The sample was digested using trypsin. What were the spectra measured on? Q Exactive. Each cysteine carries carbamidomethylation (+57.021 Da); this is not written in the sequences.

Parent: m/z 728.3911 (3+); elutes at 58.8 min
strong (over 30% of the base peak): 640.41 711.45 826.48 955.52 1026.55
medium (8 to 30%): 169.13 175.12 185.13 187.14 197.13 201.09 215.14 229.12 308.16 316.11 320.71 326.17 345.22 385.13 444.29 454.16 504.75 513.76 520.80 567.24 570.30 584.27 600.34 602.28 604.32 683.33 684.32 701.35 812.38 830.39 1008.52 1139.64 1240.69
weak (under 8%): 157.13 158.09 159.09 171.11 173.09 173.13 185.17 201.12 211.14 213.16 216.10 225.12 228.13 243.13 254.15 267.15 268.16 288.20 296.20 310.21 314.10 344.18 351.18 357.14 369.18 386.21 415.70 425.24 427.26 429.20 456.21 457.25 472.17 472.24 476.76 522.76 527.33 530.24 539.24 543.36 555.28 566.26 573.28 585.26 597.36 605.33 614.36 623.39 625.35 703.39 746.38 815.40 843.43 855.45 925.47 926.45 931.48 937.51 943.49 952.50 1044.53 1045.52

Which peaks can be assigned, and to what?
y1 +R	175.12
y2 +L	288.20
y3 +G	345.22
y4 +V	444.29
y5 +V	543.36
y6 +P	640.41
y6²⁺	320.71
y7 +A	711.45
y8 +D	826.48
y9 +E	955.52
y10 +A	1026.55
y11 +L	1139.64
y12 +T	1240.69
b2 +QS	216.10
b6	602.28
b7 +V	701.35
b8 +E	830.39
y1-NH3	158.09
y4-NH3	427.26
y6-NH3	623.39
y9-H2O	937.51
b3-NH3	314.10
b4-NH3	385.13
b5-NH3	472.17
b6-H2O	584.27
b7-H2O	683.33
b7-NH3	684.32
b8-H2O	812.38
b9-H2O	925.47
b9-NH3	926.45
int LA-CO	157.13
int PV-CO	169.13
int GL	171.11
int AE-CO	173.09
int SL-CO	173.13
int LA	185.13
int LV-CO	185.17
int LT-CO	187.14
int PV	197.13
int AE	201.09
int SL	201.12
int LV	213.16
int LT	215.14
int EL-H2O	225.12
int VE	229.12
int EL	243.13
int APV	268.16
int PVV	296.20
int AED	316.11
int ELT-H2O	326.17
int ELT	344.18
int LAED	429.20

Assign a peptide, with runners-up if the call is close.
QSDASLVELTLAEDAPVVGLR
Estimated probability: 0.99

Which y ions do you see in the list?
y1, y2, y3, y4, y5, y6, y7, y8, y9, y10, y11 and y12.

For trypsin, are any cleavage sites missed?
Count: 0.